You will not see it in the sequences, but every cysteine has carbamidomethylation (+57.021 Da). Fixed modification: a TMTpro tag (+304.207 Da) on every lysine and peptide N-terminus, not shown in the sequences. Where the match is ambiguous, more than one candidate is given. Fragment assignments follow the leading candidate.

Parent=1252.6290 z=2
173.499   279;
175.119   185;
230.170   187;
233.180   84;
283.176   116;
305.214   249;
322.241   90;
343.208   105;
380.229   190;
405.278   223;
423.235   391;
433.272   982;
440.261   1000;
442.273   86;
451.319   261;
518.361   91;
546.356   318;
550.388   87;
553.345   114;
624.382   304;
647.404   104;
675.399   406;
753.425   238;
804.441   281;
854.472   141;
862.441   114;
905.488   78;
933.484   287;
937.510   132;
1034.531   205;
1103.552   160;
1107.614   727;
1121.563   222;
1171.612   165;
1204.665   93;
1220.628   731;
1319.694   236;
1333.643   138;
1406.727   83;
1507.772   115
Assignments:
y1: 175.12
cleaved tag: 305.21
y3: 343.21
a1: 405.28
y4-NH3: 423.24
b1: 433.27
y4: 440.26
a2: 518.36
b2: 546.36
y5: 553.35
y6: 624.38
a3: 647.40
b3: 675.40
y7: 753.43
b4: 804.44
y8: 854.47
a5: 905.49
b5: 933.48
y9-CH4SO: 937.51
b6: 1034.53
b7-H2O: 1103.55
y11-CH4SO: 1107.61
b7: 1121.56
y11: 1171.61
precursor-CH4SO 2+: 1220.63
y13-CH4SO: 1319.69
b9: 1333.64
y14-CH4SO: 1406.73
y15-CH4SO: 1507.77
Match: QLEEETSPDGIM[+15.9949]TEALPPAR (almost certain, 99%)
Matched intensity: 84%
Precursor neutral mass: 2503.243 Da

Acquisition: Species of origin: Rattus norvegicus. The digestion used trypsin. The instrument in this experiment was Orbitrap Fusion; ions were fragmented by HCD.